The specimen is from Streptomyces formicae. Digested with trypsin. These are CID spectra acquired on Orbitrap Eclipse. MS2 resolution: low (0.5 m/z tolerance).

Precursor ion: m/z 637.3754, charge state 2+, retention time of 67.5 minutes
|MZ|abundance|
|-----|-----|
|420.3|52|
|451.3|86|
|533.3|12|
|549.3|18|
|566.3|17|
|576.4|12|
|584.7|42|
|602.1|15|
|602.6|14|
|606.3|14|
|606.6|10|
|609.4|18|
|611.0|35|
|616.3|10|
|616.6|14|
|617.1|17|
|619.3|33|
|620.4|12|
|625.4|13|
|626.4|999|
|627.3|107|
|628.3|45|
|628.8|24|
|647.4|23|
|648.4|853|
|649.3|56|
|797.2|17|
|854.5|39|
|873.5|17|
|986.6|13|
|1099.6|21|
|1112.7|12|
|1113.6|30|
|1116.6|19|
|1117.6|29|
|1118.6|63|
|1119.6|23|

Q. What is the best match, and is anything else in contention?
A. (+304.21)-DIDPQILR
Reliability: 0.99

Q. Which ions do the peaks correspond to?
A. y5 (626.4) | b3 (648.4) | y5 iso1 (627.3) | b3 iso1 (649.3) | b1 (420.3) | y7 (854.5) | b7 (1099.6) | b5 (873.5) | b6 (986.6)